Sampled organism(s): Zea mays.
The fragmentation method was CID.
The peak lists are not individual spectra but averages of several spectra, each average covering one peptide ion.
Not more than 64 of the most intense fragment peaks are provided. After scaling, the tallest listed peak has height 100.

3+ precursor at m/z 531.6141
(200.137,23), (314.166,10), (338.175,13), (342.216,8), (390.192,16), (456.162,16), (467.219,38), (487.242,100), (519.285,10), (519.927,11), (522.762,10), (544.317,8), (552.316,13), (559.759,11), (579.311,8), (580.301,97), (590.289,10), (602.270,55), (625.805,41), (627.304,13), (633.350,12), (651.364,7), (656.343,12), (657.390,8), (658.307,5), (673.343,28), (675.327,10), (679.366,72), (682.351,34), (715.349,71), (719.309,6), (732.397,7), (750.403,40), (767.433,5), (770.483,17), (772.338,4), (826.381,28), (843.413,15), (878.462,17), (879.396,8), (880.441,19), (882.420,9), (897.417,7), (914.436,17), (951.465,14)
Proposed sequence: SIHELVAQIDPNEK
P(correct): 99%
Matched intensity: 63%; Residues whose order the peaks leave open: S1-H3, N12-K14
Annotation:
- b3, 338.18
- y3, 390.19
- internal DPNE, 456.16
- b4, 467.22
- y4, 487.24
- b5, 580.30
- y5, 602.27
- a6, 651.36
- b6, 679.37
- y6, 715.35
- b7-H2O, 732.40
- b7, 750.40
- y7-NH3, 826.38
- y7, 843.41
- b8, 878.46
- y8-NH3, 897.42
- y8, 914.44